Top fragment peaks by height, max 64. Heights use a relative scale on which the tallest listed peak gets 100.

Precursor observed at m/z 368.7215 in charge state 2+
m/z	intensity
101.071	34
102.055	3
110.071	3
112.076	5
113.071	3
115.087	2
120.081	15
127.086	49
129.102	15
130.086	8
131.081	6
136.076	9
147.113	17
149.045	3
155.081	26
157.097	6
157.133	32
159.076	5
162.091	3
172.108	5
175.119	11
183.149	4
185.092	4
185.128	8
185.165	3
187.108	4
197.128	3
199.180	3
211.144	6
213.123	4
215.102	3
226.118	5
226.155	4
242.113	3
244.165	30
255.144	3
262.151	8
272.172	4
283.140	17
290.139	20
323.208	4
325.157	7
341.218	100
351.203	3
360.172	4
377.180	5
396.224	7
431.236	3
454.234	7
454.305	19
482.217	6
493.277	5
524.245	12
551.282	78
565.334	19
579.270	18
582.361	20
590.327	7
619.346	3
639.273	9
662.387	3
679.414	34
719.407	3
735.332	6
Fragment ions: immonium Q = 101.071 | a2+ = 127.086 | y1-H2O+ = 129.102 | y1-NH3+ = 130.086 | y1+ = 147.113 | b2+ = 155.081 | int. LP-CO = 183.149 | int. LP = 211.144 | int. PQ = 226.118 | y2-H2O+ = 226.155 | y2+ = 244.165 | a3+ = 255.144 | b3+ = 283.140 | y3-H2O+ = 323.208 | y3+ = 341.218 | b4+ = 396.224 | y4+ = 454.305 | b5+ = 493.277 | y5-NH3+ = 565.334 | y5+ = 582.361 | b6+ = 590.327 | y6-NH3+ = 662.387 | y6+ = 679.414
Call: GPQLPPK (0.90)
Modifications: none | Calculated monoisotopic mass: 735.4279 Da | Precursor error: +0.7 ppm | Matched intensity: 56% | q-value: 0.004 | Neutral mass: 735.428 Da

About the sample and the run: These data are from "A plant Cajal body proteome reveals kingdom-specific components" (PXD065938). The sample comes from Nicotiana benthamiana. Formaldehyde-fixed leaves; FANS then FAPS of CoilinA-GFP particles, ultracentrifugation; or TurboID biotin labelling with streptavidin enrichment. SDS-PAGE in-gel digestion, C18 StageTips; nanoLC-MS/MS on Exploris 480 (top20 HCD) or Q Exactive HF (top7). The sample: material: leaf nuclear fractions and isolated Cajal bodies; extract: fluorescence-activated sorted nuclei and particles, crosslink reversed; method: label-free, Orbitrap Exploris 480, top20 HCD; pooled peak list. Protease used: trypsin. Note that fragments of known charge are reported as if singly charged.